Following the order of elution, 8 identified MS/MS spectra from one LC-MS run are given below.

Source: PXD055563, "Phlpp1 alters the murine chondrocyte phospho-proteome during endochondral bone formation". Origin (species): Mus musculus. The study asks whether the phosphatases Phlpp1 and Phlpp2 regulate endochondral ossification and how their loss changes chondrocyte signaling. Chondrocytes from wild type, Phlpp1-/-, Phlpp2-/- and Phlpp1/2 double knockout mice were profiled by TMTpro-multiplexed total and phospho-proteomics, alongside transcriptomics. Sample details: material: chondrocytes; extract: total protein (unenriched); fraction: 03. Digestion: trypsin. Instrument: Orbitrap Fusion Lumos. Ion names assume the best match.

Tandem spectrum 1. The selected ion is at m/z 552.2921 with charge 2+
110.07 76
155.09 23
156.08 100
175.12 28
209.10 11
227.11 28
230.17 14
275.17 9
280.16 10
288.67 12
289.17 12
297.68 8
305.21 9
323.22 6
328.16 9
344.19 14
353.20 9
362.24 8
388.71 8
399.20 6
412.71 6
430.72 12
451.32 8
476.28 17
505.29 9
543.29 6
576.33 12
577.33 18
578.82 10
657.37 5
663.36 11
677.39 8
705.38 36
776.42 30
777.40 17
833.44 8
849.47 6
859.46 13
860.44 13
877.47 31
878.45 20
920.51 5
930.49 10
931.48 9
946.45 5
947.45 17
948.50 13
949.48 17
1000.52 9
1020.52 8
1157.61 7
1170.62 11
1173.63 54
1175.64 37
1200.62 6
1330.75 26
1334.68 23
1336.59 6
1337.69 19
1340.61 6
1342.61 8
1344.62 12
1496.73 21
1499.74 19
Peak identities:
mz,ion
156.08,y1+
227.11,y2+
328.16,y3+
399.20,y4+
362.24,b1+
476.28,b2+
577.33,b3+
705.38,b4+
776.42,b5+
877.47,b6+
948.50,b7+
209.10,y2-H2O+
859.46,b6-H2O+
860.44,b6-NH3+
930.49,b7-H2O+
931.48,b7-NH3+
677.39,a4+
849.47,a6+
920.51,a7+
543.29,precursor-H2O++
110.07,Imm-H
305.21,intact tag
Candidates:
1. [TMTpro]-GNTQATAH (0.99)
Mods: a TMTpro tag on the N-terminus; Calculated mass: 1102.5692 Da; Error: +0.4 ppm; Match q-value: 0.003; From protein: Protein odr-4 homolog (Odr4, Q4PJX1); Species: Mus musculus; Specificity: one end was not made by the enzyme

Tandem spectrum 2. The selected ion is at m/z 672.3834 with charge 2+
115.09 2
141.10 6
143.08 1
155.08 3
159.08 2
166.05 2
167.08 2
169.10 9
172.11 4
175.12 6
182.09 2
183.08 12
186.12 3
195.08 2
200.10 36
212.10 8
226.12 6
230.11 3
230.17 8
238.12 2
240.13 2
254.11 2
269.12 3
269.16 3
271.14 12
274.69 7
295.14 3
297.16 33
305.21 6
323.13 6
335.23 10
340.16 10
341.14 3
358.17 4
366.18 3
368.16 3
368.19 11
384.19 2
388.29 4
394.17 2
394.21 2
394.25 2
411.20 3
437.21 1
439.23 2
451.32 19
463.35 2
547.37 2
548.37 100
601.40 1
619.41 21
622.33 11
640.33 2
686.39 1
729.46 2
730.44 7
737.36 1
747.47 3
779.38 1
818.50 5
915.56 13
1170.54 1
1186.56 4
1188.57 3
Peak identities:
mz,ion
451.32,y1+
548.37,y2+
619.41,y3+
747.47,y4+
818.50,y5+
915.56,y6+
200.10,b2+
271.14,b3+
358.17,b4+
601.40,y3-H2O+
729.46,y4-H2O+
730.44,y4-NH3+
182.09,b2-H2O+
183.08,b2-NH3+
254.11,b3-NH3+
340.16,b4-H2O+
341.14,b4-NH3+
411.20,b5-H2O+
172.11,a2+
141.10,int AP-CO
159.08,int AS
169.10,int AP
212.10,int ASA-H2O
230.11,int ASA
240.13,int APA
297.16,int PAQ
368.19,int APAQ
305.21,intact tag
Candidates:
1. AQASAPAQAPK[TMTpro] (0.99)
Mods: a TMTpro tag on K11; Calculated mass: 1342.7530 Da; Error: -0.5 ppm; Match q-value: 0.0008; From protein: Large ribosomal subunit protein eL29 (Rpl29, P47915); Species: Mus musculus

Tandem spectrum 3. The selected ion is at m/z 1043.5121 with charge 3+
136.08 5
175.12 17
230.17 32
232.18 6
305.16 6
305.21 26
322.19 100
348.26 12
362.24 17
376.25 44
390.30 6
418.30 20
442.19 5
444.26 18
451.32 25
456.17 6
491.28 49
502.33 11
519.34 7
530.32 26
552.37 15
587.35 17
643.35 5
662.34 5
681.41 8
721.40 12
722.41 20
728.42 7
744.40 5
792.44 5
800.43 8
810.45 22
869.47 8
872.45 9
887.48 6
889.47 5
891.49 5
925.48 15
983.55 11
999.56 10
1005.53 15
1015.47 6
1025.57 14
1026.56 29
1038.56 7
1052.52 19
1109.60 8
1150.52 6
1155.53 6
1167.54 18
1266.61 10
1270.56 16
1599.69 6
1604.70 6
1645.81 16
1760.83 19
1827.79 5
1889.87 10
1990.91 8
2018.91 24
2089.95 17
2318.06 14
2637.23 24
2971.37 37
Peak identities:
mz,ion
175.12,y1+
444.26,y4+
643.35,y6+
744.40,y7+
1052.52,y10+
1167.54,y11+
1266.61,y12+
376.25,b1+
530.32,b3+
728.42,b5+
891.49,b6+
1005.53,b7+
1150.52,y11-NH3+
348.26,a1+
502.33,a3+
442.19,int PGSAE
136.08,Imm-Y
305.21,intact tag
Candidates:
1. [TMTpro]-APGPTYNPGSAESESLVN[Deamidated]GNHTAQPATR (0.90)
Mods: a TMTpro tag on the N-terminus and deamidation on N18; Calculated mass: 3127.5131 Da; Error: +0.4 ppm; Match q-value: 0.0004; From protein: Pleckstrin homology-like domain family B member 1 (Phldb1, Q6PDH0); Species: Mus musculus

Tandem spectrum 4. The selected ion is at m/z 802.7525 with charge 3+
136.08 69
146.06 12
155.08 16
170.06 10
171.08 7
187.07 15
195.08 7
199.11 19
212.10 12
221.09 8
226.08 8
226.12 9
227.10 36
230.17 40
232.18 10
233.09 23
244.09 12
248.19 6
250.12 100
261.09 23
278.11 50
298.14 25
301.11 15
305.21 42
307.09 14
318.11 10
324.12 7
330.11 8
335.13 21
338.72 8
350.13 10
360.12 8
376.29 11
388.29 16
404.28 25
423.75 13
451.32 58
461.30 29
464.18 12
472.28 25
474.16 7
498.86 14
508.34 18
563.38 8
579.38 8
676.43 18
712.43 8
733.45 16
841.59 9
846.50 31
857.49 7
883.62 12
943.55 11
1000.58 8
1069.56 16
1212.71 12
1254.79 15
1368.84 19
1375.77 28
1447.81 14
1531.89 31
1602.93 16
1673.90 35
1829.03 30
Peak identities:
mz,ion
451.32,y1+
883.62,y2+
498.86,y3++
563.38,y4++
1254.79,y5+
1368.84,y6+
1531.89,y7+
1602.93,y8+
1829.03,y10+
278.11,b2+
335.13,b3+
464.18,b4+
857.49,y9-H2O++
261.09,b2-NH3+
318.11,b3-NH3+
250.12,a2+
187.07,int GE
199.11,int PE-CO
212.10,int NP
221.09,int YG
226.08,int EN-H2O
227.10,int PE
244.09,int EN
298.14,int PEA
301.11,int GEN
350.13,int YGE
136.08,Imm-Y
305.21,intact tag
Candidates:
1. NYGENPEAYNEELK[TMTpro]K[TMTpro] (0.99)
Mods: a TMTpro tag on K14 and a TMTpro tag on K15; Calculated mass: 2405.2360 Da; Error: -0.1 ppm; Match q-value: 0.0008; From protein: Tyrosine-protein phosphatase non-receptor type 23 (Ptpn23, Q6PB44); Species: Mus musculus

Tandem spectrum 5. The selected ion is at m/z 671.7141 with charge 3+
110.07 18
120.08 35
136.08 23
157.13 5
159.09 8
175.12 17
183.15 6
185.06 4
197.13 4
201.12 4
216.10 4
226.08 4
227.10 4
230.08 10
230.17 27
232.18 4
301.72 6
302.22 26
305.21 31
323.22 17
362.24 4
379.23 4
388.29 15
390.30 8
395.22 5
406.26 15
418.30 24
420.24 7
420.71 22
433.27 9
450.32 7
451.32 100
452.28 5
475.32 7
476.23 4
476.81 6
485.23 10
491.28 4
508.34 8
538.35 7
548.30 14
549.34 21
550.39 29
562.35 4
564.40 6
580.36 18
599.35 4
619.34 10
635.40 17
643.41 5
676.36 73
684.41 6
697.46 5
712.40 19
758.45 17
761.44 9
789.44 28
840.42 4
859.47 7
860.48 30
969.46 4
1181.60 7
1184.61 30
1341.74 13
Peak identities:
mz,ion
451.32,y1+
550.39,y2+
697.46,y3+
420.24,b1+
491.28,b2+
548.30,b3+
619.34,b4+
676.36,b5+
789.44,b6+
860.48,b7+
1184.61,b10-H2O+
761.44,a6+
230.08,int ND
120.08,Imm-F
305.21,intact tag
Candidates:
1. [TMTpro]-DAGAGIALNDNFVK[TMTpro] (0.99)
Mods: a TMTpro tag on the N-terminus and a TMTpro tag on K14; Calculated mass: 2012.1188 Da; Error: +0.8 ppm; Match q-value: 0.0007; Specificity: one end was not made by the enzyme

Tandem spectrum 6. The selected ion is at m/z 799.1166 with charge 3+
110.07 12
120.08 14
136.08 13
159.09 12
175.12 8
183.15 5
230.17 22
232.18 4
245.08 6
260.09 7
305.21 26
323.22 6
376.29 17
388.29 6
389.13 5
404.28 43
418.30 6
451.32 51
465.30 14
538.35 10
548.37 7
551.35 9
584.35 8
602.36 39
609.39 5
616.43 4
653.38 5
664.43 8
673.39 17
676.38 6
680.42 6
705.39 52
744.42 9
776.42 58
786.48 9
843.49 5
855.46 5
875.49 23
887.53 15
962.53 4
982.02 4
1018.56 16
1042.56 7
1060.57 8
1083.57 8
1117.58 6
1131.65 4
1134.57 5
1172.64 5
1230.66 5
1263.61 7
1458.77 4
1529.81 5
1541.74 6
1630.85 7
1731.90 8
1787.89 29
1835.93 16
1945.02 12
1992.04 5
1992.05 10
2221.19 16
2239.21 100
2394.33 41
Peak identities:
mz,ion
451.32,y1+
1117.58,y7+
1230.66,y8+
1458.77,y10+
1529.81,y11+
1630.85,y12+
1731.90,y13+
1992.05,y15+
404.28,b1+
551.35,b2+
664.43,b3+
1945.02,b15+
376.29,a1+
120.08,Imm-F
305.21,intact tag
Candidates:
1. [TMTpro]-VFLTTAEVISQQVSDK[TMTpro] + a sodium ion in place of a proton (+21.982 Da) (site open) (0.90)
From protein: NADP-dependent malic enzyme (Me1, P06801); Species: Mus musculus

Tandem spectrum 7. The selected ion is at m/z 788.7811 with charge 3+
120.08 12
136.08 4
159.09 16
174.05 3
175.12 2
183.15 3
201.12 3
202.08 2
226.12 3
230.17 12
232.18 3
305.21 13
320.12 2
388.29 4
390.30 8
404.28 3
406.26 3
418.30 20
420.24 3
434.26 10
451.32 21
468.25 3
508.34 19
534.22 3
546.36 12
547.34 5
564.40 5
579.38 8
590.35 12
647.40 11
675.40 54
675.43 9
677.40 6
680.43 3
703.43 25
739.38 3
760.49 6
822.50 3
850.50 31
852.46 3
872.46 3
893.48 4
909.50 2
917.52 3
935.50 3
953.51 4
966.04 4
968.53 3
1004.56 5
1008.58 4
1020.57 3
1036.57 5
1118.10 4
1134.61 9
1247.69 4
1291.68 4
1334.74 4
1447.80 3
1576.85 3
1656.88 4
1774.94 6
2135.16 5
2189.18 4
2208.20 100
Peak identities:
mz,ion
451.32,y1+
508.34,y2+
1134.61,y8+
1247.69,y9+
1447.80,y11+
1576.85,y12+
909.50,y14++
966.04,y15++
434.26,b1+
547.34,b2+
675.40,b3+
917.52,b5+
1004.56,b6+
1656.88,b12+
406.26,a1+
647.40,a3+
120.08,Imm-F
305.21,intact tag
Candidates:
1. [TMTpro]-ELQLESLLGAFESLGK[TMTpro] plus a sodium ion in place of a proton (+21.982 Da), site not determined (0.90)
From protein: Proteasome adapter and scaffold protein ECM29 (Ecpas, Q6PDI5); Species: Mus musculus

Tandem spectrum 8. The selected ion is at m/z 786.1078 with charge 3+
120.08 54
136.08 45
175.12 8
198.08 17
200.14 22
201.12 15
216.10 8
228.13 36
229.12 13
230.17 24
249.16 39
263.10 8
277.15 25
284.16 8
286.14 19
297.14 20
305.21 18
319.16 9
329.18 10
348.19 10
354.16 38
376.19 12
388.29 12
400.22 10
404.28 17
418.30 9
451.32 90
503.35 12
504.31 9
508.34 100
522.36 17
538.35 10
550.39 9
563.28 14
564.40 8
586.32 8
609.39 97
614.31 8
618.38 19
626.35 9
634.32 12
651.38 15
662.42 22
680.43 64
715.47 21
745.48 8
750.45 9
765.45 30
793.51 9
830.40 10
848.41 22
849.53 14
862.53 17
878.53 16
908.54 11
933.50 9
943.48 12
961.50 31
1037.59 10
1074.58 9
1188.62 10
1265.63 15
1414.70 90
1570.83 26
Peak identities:
mz,ion
451.32,y1+
508.34,y2+
609.39,y3+
680.43,y4+
793.51,y5+
908.54,y6+
277.15,b2+
348.19,b3+
563.28,b6+
848.41,b9+
961.50,b10+
1074.58,b11+
1188.62,b12+
662.42,y4-H2O+
1037.59,y7-H2O+
830.40,b9-H2O+
943.48,b10-H2O+
249.16,a2+
933.50,a10+
200.14,int IN-CO
201.12,int ID-CO
216.10,int ASG
228.13,int IN
229.12,int ID
263.10,int FD
286.14,int IDG
329.18,int LASG
376.19,int IFD
120.08,Imm-F
136.08,Imm-Y
305.21,intact tag
Candidates:
1. YLASGAIDGIINIFDIATGK[TMTpro] (0.99)
Mods: a TMTpro tag on K20; Calculated mass: 2355.3011 Da; Error: +0.2 ppm; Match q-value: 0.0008; From protein: Superkiller complex protein 8 (Skic8, Q9ERF3); Species: Mus musculus